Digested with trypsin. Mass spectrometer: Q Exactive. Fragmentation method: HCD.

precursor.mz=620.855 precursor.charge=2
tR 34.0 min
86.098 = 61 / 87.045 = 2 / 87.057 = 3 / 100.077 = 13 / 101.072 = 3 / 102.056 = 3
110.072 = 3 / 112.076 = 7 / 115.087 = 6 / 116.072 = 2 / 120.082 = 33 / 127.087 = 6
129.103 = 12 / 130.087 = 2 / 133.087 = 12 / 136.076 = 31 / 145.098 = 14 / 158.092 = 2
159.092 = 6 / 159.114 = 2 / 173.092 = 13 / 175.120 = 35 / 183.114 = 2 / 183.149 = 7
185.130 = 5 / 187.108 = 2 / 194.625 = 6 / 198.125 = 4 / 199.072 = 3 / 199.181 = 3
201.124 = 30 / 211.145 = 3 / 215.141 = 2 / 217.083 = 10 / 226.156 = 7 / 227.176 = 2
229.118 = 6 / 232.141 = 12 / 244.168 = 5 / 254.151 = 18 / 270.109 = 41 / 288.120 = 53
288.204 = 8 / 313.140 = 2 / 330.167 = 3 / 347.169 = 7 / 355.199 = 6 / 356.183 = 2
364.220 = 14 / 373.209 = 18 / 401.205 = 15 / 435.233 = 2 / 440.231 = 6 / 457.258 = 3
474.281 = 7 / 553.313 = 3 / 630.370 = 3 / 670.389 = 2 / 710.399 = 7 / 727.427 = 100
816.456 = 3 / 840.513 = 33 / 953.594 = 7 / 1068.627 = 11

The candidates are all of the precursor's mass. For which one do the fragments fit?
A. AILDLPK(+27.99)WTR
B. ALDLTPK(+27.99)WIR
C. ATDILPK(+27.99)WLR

(C)

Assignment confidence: 90%
Peak assignments: imm(L/I) at 86.10, a2 at 145.10, y1-NH3 at 158.09, imm(W) at 159.09, b2 at 173.09, y1 at 175.12, internal-LP-CO at 183.15, internal-TD-H2O at 199.07, internal-IL-CO at 199.18, internal-DI-CO at 201.12, internal-LP at 211.15, internal-TD at 217.08, internal-PK(+27.99)-CO at 226.16, internal-IL at 227.18, internal-DI at 229.12, internal-PK(+27.99) at 254.15, b3-H2O at 270.11, b3 at 288.12, y2 at 288.20, internal-TDI at 330.17, y5++ at 364.22, a4 at 373.21, b4 at 401.21, internal-PK(+27.99)W at 440.23, y3-NH3 at 457.26, y3 at 474.28, internal-LPK(+27.99)W at 553.31, y4 at 630.37, y5-NH3 at 710.40, y5 at 727.43, y6 at 840.51, y7 at 953.59, y8 at 1068.63